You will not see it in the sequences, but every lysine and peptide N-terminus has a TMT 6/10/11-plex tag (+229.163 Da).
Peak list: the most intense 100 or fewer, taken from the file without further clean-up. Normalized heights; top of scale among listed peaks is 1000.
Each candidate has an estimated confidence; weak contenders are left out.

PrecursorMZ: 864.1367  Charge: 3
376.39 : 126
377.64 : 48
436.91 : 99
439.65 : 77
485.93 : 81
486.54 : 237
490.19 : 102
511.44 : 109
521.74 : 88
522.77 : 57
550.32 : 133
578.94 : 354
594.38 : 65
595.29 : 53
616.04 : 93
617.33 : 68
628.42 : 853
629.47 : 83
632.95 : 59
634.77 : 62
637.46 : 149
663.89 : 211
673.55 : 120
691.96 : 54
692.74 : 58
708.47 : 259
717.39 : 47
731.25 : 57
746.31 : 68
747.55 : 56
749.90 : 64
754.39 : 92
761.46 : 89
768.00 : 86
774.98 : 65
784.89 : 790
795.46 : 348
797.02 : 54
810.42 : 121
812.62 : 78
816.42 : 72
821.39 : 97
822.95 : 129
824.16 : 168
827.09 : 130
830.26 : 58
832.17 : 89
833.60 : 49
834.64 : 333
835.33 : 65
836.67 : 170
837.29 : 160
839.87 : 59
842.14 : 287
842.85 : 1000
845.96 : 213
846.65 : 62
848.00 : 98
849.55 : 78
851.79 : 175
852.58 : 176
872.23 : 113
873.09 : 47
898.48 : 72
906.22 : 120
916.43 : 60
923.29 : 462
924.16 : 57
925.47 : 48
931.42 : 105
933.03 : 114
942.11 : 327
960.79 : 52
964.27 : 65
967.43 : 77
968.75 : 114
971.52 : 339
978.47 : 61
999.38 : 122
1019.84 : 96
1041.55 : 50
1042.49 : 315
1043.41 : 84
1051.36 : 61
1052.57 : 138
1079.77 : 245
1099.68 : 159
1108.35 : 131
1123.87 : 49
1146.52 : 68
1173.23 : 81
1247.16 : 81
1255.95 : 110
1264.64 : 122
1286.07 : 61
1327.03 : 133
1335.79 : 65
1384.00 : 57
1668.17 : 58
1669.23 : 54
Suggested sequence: SLATAAGAVAGGVAGQGVQSAM[+15.9949]NK
ID confidence: 0.99
Other contenders: none
Molecular formula: C103[13C]8H190N30[15N]2O36S
Monoisotopic mass: 2589.3950 Da
Mass error: -2.6 ppm
Matched intensity: 49%
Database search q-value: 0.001
Neutral mass: 2589.388 Da
Annotated peaks:
- b13++, 628.42
- b17++, 784.89
- y6, 923.29
- b12++, 578.94
- y5, 795.46
- b9, 971.52
- b18++, 834.64
- b20++, 942.11
- b10 or b22-H2O++, 1042.49
- y4, 708.47
- y8, 1079.77
- b9++, 486.54
- b14++, 663.89
- b11, 1099.68
- y3, 637.46
- b23++, 1108.35
- y1, 376.39
- y10, 1264.64
- y15++, 810.42
- b5, 673.55
- b20-H2O++, 933.03
- b21-H2O++, 968.75
- b13, 1255.95
- y2, 490.19
- b19++, 898.48
- y14++, 774.98
- y11, 1335.79
- b22++, 1051.36
- y10++, 632.95
- b15++, 692.74
- b15, 1384.00

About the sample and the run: The protease here was trypsin. For these measurements the instrument was Orbitrap Fusion Lumos and fragmentation was done by CID. Low-resolution MS/MS; allow 0.5 m/z on fragment masses.